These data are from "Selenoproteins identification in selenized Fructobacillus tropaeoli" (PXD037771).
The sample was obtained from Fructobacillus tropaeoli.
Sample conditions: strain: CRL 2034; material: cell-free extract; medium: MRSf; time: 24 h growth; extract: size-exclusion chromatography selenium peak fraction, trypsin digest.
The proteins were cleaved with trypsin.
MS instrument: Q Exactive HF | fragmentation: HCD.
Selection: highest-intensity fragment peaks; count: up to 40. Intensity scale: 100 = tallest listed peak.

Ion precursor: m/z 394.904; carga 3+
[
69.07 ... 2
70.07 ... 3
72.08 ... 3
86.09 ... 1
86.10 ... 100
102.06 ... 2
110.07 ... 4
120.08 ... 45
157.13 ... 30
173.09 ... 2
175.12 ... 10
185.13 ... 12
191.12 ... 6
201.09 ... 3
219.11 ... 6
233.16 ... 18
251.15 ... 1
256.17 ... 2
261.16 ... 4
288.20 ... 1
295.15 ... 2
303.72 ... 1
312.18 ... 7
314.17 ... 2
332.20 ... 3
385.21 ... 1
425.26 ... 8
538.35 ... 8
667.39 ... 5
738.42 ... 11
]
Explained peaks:
175.12,y1
312.18,y2
425.26,y3
538.35,y4
667.39,y5
738.42,y6
261.16,b2
332.20,b3
295.15,y2-NH3
233.16,a2
157.13,internal AI-CO
173.09,internal AE-CO
185.13,internal AI
191.12,internal FA-CO
201.09,internal AE
219.11,internal FA
251.15,internal IH
256.17,internal AIA
314.17,internal IAE
86.10,imm L/I
102.06,imm E
110.07,imm H
120.08,imm F
Match: LFAIAELIHR
ID confidence: 99%
Other contenders: nothing close
Modifications: none
Cleavages seen: 8 of 9
Protein match: Carbamoyl phosphate synthase large chain (carB, A0ABM9MYW1)
Species: Fructobacillus tropaeoli
Observed mass: 1181.690 Da